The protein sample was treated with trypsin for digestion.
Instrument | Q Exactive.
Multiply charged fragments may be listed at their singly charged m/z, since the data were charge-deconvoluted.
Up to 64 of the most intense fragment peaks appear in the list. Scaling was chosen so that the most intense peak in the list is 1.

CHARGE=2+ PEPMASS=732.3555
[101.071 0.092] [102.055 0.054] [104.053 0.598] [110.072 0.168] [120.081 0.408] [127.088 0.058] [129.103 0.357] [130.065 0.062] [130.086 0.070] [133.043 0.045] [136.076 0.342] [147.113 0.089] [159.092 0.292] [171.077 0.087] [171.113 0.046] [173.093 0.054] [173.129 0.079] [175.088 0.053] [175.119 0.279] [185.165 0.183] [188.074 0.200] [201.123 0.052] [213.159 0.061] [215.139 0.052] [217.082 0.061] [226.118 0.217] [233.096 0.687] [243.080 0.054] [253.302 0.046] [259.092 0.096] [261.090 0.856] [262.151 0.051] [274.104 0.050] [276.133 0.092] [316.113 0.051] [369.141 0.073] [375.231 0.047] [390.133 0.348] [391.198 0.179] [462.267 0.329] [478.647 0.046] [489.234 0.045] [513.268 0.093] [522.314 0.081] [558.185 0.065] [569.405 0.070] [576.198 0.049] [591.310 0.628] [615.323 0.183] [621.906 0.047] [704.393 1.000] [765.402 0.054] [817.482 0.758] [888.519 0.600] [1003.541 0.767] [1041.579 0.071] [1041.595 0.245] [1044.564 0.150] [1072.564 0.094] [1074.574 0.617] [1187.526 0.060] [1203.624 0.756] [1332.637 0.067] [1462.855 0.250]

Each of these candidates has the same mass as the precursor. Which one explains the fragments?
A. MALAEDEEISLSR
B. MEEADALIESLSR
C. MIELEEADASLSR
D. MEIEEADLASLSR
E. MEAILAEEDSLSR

Best fit: B

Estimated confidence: 99%
Ion assignments: [(102.055, "Imm-E"), (104.053, "Imm-M"), (173.129, "internal-SL-CO"), (175.119, "y1"), (201.123, "internal-SL"), (217.082, "internal-ES"), (233.096, "a2"), (243.080, "b2-H2O"), (259.092, "internal-EE"), (261.090, "b2"), (262.151, "y2"), (316.113, "internal-EAD"), (375.231, "y3"), (390.133, "b3"), (462.267, "y4"), (558.185, "b5-H2O"), (576.198, "b5"), (591.310, "y5"), (704.393, "y6"), (817.482, "y7"), (888.519, "y8"), (1003.541, "y9"), (1074.574, "y10"), (1203.624, "y11")]